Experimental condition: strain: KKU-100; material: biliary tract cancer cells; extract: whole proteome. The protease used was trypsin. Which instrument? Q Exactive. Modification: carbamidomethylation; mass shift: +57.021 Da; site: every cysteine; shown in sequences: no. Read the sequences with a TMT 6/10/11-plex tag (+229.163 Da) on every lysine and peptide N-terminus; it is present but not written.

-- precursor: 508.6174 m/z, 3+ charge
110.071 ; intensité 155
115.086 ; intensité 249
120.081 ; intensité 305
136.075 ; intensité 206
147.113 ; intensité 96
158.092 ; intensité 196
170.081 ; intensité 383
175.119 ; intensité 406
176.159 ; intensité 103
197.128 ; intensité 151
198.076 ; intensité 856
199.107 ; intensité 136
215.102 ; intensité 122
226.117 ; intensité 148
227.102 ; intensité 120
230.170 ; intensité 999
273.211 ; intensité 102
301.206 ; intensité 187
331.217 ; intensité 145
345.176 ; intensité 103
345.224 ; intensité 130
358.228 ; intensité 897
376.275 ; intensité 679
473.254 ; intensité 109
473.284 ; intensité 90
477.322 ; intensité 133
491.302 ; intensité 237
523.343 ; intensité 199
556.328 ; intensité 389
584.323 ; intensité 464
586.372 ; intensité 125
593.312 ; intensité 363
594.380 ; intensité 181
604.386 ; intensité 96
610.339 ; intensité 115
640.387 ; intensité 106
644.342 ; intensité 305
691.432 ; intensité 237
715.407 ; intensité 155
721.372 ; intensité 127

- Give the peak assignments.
  158.092 -> y1-NH3, 175.119 -> y1, 230.170 -> cleaved tag, 273.211 -> a1, 301.206 -> b1, 345.224 -> y3, 358.228 -> b2, 473.284 -> y4, 556.328 -> a4, 584.323 -> b4, 715.407 -> y6

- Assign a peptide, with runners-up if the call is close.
  AGPEPQELQGIR 99%

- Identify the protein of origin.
  Ras and Rab interactor 1 (RIN1, Q13671), residues 392 to 403.

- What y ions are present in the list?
  y1, y3, y4 and y6.